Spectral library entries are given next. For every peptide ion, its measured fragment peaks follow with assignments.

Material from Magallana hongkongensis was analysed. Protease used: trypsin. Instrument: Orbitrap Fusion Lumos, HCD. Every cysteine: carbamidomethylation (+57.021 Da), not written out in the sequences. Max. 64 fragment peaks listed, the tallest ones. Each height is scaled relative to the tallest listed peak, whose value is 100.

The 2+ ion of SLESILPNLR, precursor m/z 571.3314
(115.086 2), (120.081 4), (123.988 3), (129.102 2),
(133.101 8), (134.993 2), (136.075 2), (149.096 2),
(150.127 1), (151.111 10), (166.122 3), (168.138 3),
(173.128 24) (a2), (175.119 3) (y1), (178.053 4), (178.226 8),
(178.235 1), (183.149 2), (185.092 1), (192.014 2),
(192.999 2), (199.071 2) (int(ES-H2O)), (201.123 13) (b2), (208.133 1),
(210.025 100), (211.009 1), (212.103 1) (int(PN)), (217.082 1) (int(ES)),
(243.134 1) (int(LE)), (250.153 1), (312.155 3) (b3-H2O), (325.187 1) (int(LPN)),
(328.156 1), (330.166 3) (b3), (342.119 1), (360.130 21),
(399.187 4) (b4-H2O), (417.198 1) (b4), (482.273 3) (y4-NH3), (499.298 24) (y4),
(512.271 2) (b5-H2O), (528.350 2), (612.382 21) (y5), (725.466 7) (y6),
(812.498 18) (y7), (923.530 3) (y8-H2O), (941.539 15) (y8)
Confidence in the match: 99%